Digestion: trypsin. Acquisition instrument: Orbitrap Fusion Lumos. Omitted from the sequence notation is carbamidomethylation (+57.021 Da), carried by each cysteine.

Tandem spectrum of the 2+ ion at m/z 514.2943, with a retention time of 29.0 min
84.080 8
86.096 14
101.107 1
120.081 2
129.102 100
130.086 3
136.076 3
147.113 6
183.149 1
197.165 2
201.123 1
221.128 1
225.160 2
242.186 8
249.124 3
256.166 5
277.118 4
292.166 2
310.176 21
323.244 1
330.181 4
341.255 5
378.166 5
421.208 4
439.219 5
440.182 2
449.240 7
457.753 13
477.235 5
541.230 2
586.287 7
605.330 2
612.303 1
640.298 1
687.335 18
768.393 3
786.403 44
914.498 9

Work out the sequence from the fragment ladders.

From precursor m/z 514.2943 and charge 2+, the neutral mass comes to 1026.574 Da.

Start at 19.018 (water plus a proton) and follow the y series from the C-terminus:
y1 147.113: +128.095 = K
y2 310.176: +163.063 = Y
y3 439.219: +129.043 = E
y4 586.287: +147.068 = F
y5 687.335: +101.048 = T
y6 786.403: +99.068 = V
y7 914.498: +128.095 = K
Subtracting the last y ion from MH+: 113.08 = L/I

b series, read from the N-terminus, beginning at a proton (1.007):
b2 242.186: +241.179 = possibly K + L/I (order not shown)
b3 341.255: +99.069 = V

Calculated mass 1026.575 Da; matched peptide IKVTFEYK. Telling L from I takes more than these masses.

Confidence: almost certain, 99%
Fragment annotation: 84.080 immonium K-NH3; 86.096 immonium L/I; 101.107 immonium K; 120.081 immonium F; 129.102 y1-H2O; 130.086 y1-NH3; 136.076 immonium Y; 147.113 y1; 201.123 internal-VT; 221.128 internal-TF-CO; 225.160 b2-NH3; 242.186 b2; 249.124 internal-TF; 277.118 internal-FE; 292.166 y2-H2O; 310.176 y2; 323.244 b3-H2O; 341.255 b3; 378.166 internal-TFE; 421.208 y3-H2O; 439.219 y3; 440.182 internal-FEY; 449.240 y7-NH3++; 457.753 y7++; 477.235 internal-VTFE; 541.230 internal-TFEY; 586.287 y4; 687.335 y5; 768.393 y6-H2O; 786.403 y6; 914.498 y7